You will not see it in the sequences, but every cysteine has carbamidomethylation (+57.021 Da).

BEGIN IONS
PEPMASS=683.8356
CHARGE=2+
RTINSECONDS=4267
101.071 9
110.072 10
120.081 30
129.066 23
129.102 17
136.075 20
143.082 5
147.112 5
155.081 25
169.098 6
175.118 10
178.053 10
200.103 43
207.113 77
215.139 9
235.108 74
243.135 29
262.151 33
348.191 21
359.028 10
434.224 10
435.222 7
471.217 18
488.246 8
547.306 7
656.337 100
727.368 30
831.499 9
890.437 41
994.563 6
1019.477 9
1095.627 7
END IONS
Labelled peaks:
y6: 656.337
a2: 207.113
b2: 235.108
y8: 890.437
y2: 262.151
y7: 727.368
imm F: 120.081
internal-LE: 243.135
b3: 348.191
imm Y: 136.075
y4-NH3: 471.217
y1: 175.118
y9: 1019.477
internal-LE-CO: 215.139
y4: 488.246
internal-AP: 169.098
Best match: SFLEYAPAPESR - 99%
Mods: none
Elemental formula: C62H91N15O20
Error: +0.1 ppm
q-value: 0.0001

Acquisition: Sampled organism(s): Microbacterium sp. LEw-1055. Sample conditions: strain: Viu22. The digesting enzyme was trypsin. Spectra were acquired on Q Exactive HF.